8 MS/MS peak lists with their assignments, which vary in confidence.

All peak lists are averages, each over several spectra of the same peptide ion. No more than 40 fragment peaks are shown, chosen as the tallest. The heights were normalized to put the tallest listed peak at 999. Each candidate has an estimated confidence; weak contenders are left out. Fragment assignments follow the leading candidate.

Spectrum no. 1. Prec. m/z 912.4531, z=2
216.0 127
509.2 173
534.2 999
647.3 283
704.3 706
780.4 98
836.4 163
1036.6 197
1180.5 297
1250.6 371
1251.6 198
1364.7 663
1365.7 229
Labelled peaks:
- 534.2: y6
- 647.3: y7
- 704.3: y8
- 1250.6: y14
- 1364.7: y15
- 509.2: y11-H2O²⁺
- 1251.6: y14 iso1
- 1365.7: y15 iso1
ID: AIM[+15.9949]QNAGSSLMGIGTATGK, 80%; AIMQNAGSSLM[+15.9949]GIGTATGK, 5%

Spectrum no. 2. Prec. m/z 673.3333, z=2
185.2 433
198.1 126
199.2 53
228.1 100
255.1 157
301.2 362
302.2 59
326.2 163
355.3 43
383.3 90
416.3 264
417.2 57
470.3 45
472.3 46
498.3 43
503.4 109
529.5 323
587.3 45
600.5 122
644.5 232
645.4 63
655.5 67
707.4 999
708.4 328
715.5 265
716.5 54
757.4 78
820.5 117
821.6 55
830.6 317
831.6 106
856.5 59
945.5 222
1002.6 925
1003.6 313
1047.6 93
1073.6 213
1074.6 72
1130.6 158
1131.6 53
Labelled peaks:
- 416.3: y4
- 529.5: y5
- 644.5: y6
- 715.5: y7
- 830.6: y8
- 945.5: y9
- 1002.6: y10
- 1073.6: y11
- 1130.6: y12
- 228.1: y2-H2O
- 600.5: y13-H2O²⁺
- 198.1: b3-H2O
- 255.1: b4-H2O
- 326.2: b5-H2O
- 383.3: b6-H2O
- 498.3: b7-H2O
- 417.2: y4 iso1
- 645.4: y6 iso1
- 716.5: y7 iso1
- 831.6: y8 iso1
- 1003.6: y10 iso1
- 1074.6: y11 iso1
- 1131.6: y12 iso1
ID: AGSGAGDDADLGLVK, 99%
Molecular formula: C55H92N16O23

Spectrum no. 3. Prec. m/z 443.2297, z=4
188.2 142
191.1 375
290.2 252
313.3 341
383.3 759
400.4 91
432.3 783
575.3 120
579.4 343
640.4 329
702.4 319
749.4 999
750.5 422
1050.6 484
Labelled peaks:
- 383.3: y3
- 749.4: y6
- 1050.6: y9
- 290.2: b3
- 702.4: b7-H2O
- 750.5: y6 iso1
ID: AAFGLFLSDVDNHVHK, 90%
Molecular formula: C81H120N22O23

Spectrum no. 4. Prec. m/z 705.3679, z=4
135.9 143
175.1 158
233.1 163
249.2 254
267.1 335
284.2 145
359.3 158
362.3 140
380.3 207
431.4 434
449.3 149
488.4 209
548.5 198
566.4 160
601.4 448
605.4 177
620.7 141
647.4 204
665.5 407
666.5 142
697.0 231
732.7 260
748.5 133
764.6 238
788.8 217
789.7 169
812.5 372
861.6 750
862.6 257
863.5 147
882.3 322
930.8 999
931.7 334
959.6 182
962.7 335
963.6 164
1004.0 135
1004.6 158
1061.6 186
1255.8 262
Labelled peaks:
- 175.1: y1
- 359.3: y3
- 488.4: y4
- 601.4: y5
- 764.6: y6
- 861.6: y7
- 431.4: y7²⁺
- 962.7: y8
- 1061.6: y9
- 1255.8: y11
- 697.0: y12²⁺
- 732.7: y13²⁺
- 882.3: y15²⁺
- 930.8: y16²⁺
- 1004.0: y17²⁺
- 267.1: b2
- 380.3: b3
- 566.4: b5
- 665.5: b6
- 812.5: b7
- 959.6: b8
- 249.2: b2-H2O
- 362.3: b3-H2O
- 449.3: b4-H2O
- 647.4: b6-H2O
- 666.5: b6 iso1
- 862.6: y7 iso1
- 963.6: y8 iso1
ID: EHLSVVM[+15.9949]FPWLAHGHVTPYLELAR, 99%
Molecular formula: C132H196N34O33S

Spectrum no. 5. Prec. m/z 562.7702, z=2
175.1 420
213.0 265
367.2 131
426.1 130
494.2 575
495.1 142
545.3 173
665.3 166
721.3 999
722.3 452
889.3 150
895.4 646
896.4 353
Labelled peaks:
- 175.1: y1
- 494.2: y4
- 721.3: y7
- 895.4: y9
- 213.0: b2-NH3
- 495.1: y4 iso1
- 722.3: y7 iso1
- 896.4: y9 iso1
ID: DNSSGGLYVGR, 90%
Molecular formula: C46H73N15O18

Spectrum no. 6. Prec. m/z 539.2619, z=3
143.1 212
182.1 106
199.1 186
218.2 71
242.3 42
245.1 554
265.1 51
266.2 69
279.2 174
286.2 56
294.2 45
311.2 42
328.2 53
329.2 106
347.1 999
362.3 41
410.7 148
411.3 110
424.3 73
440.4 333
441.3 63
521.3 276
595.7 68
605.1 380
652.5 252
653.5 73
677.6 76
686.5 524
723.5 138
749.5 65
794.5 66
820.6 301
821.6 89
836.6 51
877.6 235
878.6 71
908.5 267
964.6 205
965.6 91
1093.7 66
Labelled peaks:
- 440.4: y3
- 652.5: y5
- 723.5: y6
- 362.3: y6²⁺
- 820.6: y7
- 410.7: y7²⁺
- 877.6: y8
- 964.6: y9
- 1093.7: y10
- 605.1: y11²⁺
- 686.5: y12²⁺
- 245.1: b2
- 286.2: y2-NH3
- 677.6: y12-H2O²⁺
- 441.3: y3 iso1
- 653.5: y5 iso1
- 821.6: y7 iso1
- 878.6: y8 iso1
- 965.6: y9 iso1
ID: DEYDESGPAIVHRK, 99%
Molecular formula: C69H106N20O25

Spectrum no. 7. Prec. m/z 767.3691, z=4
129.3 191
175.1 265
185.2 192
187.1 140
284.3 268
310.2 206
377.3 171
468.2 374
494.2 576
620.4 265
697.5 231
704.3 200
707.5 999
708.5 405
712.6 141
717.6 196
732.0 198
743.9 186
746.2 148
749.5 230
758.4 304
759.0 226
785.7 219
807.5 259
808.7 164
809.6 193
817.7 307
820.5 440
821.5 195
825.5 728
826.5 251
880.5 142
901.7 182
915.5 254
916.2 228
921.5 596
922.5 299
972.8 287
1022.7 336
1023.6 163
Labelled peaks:
- 175.1: y1
- 377.3: y3
- 620.4: y5
- 707.5: y6
- 820.5: y7
- 921.5: y8
- 1022.7: y9
- 187.1: b2
- 697.5: b6
- 825.5: b8
- 915.5: b19²⁺
- 972.8: b20²⁺
- 807.5: b8-H2O
- 717.6: b15²⁺ or y13²⁺
- 817.7: y15²⁺ or b17²⁺
- 708.5: y6 iso1
- 808.7: b8-H2O iso1
- 821.5: y7 iso1
- 826.5: b8 iso1
- 1023.6: y9 iso1
ID: EGRQPEAGPPGGGKDEAPVNTTTISQDMAR, 99%
Molecular formula: C125H204N40O48S

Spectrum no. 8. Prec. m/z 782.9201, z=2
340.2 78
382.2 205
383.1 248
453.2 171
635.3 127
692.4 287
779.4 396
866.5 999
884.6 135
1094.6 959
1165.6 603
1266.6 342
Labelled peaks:
- 635.3: y5
- 692.4: y6
- 779.4: y7
- 866.5: y8
- 1094.6: y10
- 1165.6: y11
- 1266.6: y12
- 382.2: b4-H2O
- 383.1: b4-NH3
- 453.2: b5-H2O
ID: ALNTADLSSGLALYR, 99%
Molecular formula: C68H113N19O23

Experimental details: The sample is from Zea mays. Fragmentation type: HCD. Fragments were measured at unit resolution, so match them within 0.5 m/z.